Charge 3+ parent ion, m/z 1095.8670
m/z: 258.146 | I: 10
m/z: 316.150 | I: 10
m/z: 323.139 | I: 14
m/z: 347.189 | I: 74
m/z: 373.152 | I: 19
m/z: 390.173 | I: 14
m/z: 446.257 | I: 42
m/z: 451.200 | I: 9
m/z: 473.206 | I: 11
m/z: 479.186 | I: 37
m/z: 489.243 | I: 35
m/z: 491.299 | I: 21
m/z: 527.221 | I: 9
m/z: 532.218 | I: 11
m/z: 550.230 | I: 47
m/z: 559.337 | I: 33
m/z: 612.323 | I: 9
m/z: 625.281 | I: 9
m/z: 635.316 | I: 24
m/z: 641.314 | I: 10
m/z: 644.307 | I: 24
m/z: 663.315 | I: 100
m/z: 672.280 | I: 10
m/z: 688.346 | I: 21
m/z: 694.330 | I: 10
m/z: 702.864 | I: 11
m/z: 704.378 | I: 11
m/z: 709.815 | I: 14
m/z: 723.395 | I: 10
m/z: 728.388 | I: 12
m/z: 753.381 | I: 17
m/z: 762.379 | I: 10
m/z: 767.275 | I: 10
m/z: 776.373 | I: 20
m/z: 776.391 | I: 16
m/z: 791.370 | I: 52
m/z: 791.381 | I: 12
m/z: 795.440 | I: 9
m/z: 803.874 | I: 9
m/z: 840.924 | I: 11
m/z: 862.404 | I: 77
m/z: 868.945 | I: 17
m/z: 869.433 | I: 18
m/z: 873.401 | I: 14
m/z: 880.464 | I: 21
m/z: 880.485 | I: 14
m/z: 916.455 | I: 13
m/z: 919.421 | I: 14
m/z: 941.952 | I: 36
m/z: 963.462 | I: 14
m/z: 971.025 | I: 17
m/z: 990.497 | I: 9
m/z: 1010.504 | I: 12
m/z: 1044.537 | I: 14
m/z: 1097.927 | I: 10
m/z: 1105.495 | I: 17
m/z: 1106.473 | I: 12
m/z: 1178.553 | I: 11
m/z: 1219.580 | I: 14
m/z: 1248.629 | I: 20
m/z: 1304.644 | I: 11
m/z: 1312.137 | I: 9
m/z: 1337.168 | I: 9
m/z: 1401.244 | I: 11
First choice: AFMEALQAGADISMIGQFGVGFYSAYLVAEK picked at isotope +1
Probability correct: 0.75
Next best: AFMEALQAGADISMIGQ[Deamidated]FGVGFYSAYLVAEK (0.10)
Assignments, taking the likeliest candidate: y_2-H2O at 258.146; DIS internal at 316.150; y_3 at 347.189; GQFG internal at 390.173; y_4 at 446.257; a_4 at 451.200; b_4 at 479.186; b_5-H2O at 532.218; b_5 at 550.230; y_5 at 559.337; a_6 at 635.316; b_6 at 663.315; b_7 at 791.381; b_8 at 862.404; y_8 at 880.485; y_17-NH3(2+) at 916.455; b_9 at 919.421; y_18(2+) at 990.497; b_11 at 1105.495

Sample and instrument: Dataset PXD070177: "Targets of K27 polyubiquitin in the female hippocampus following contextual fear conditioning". Origin (species): Rattus norvegicus. Sample conditions: strain: Sprague-Dawley; material: dorsal hippocampus CA1; extract: K27 polyubiquitin immunoprecipitation; sex: female. The proteins had been digested by trypsin. Data acquired on Bruker Daltonics timsTOF series.